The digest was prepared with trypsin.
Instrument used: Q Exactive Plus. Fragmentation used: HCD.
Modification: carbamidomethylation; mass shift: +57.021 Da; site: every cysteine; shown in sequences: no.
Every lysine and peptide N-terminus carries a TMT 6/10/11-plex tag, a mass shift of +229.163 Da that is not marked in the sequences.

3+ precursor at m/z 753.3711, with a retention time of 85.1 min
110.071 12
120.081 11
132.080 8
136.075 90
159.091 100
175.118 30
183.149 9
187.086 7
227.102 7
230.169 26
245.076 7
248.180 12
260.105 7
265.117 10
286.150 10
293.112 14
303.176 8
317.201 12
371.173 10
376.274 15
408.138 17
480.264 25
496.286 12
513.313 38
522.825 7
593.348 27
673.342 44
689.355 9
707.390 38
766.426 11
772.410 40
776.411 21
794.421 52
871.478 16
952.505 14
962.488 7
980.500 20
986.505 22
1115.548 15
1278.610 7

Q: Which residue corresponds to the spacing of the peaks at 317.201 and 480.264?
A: The observed gap, 163.063, agrees with the residue mass of tyrosine (Y), 163.063.

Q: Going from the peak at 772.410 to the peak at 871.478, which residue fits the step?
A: A difference of 99.068 is observed; it matches valine (V), residue mass 99.068.

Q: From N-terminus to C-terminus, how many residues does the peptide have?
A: A total of 16 residues.

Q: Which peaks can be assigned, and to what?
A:
y1 +R: 175.118
y2 +Q: 303.176
y4 +PI: 513.313
y5 +C: 673.342
y6 +V: 772.410
y7 +V: 871.478
y8 +D: 986.505
y9 +E: 1115.548
y10 +Y: 1278.610
b1 +S: 317.201
b2 +Y: 480.264
b3 +L: 593.348
b4 +N: 707.390
b5 +S: 794.421
b6 +W: 980.500
y2-17: 286.150
y4-17: 496.286
b5-18: 776.411
b6-18: 962.488
a5: 766.426
a6: 952.505
internal ED: 245.076
internal VC: 260.105
internal YE-28: 265.117
internal YE: 293.112
internal CPI: 371.173
internal YED: 408.138
imm(Y): 136.075
imm(W): 159.091
tag ion: 230.169

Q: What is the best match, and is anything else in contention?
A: SYLNSWYEDVVCPIQR
How sure: very high

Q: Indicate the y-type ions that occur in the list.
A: y1, y2, y4, y5, y6, y7, y8, y9 and y10.

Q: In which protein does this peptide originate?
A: Protein Njmu-R1 (Q9CYI0), residues 193 to 208 (not unique: other genes encoding it, 1).